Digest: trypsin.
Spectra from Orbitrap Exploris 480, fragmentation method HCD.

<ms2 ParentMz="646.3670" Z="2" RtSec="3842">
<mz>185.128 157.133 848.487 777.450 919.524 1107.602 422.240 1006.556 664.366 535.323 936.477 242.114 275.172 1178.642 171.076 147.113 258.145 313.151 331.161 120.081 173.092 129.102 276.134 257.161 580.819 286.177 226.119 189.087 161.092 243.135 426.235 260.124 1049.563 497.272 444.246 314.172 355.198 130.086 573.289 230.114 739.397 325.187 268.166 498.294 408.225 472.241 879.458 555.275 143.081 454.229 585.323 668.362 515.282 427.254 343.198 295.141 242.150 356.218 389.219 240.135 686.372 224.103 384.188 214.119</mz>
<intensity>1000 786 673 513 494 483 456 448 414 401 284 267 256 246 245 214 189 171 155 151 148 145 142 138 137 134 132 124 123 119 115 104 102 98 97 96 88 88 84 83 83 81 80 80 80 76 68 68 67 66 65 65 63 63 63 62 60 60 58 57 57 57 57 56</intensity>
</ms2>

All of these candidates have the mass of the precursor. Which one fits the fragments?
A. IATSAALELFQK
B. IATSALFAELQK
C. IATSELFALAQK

A, i.e. IATSAALELFQK. Match counts for b and y ions: 15 for A, 10 for B and 8 for C.

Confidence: very strong
Fragment annotation: 185.128 -> b2, 157.133 -> a2, 848.487 -> y7, 777.450 -> y6, 919.524 -> y8, 1107.602 -> y10, 422.240 -> y3, 1006.556 -> y9, 664.366 -> y5, 535.323 -> y4, 242.114 -> int ATS-H2O, 275.172 -> y2, 1178.642 -> y11, 171.076 -> int TS-H2O, 147.113 -> y1, 258.145 -> y2-NH3, 331.161 -> int ATSA, 120.081 -> imm F, 173.092 -> int AT, 129.102 -> y1-H2O, 276.134 -> int FQ, 257.161 -> y2-H2O, 580.819 -> y11-H2O++, 286.177 -> b3, 189.087 -> int TS, 161.092 -> int TS-CO, 243.135 -> int LE, 426.235 -> b5-H2O, 260.124 -> int ATS, 497.272 -> b6-H2O, 444.246 -> b5, 314.172 -> int ALE, 355.198 -> b4-H2O, 130.086 -> y1-NH3, 230.114 -> int SAA, 739.397 -> b8-H2O, 268.166 -> b3-H2O, 143.081 -> int AA, 515.282 -> b6, 427.254 -> int ALEL, 343.198 -> int SAAL, 356.218 -> int LEL, 389.219 -> int LFQ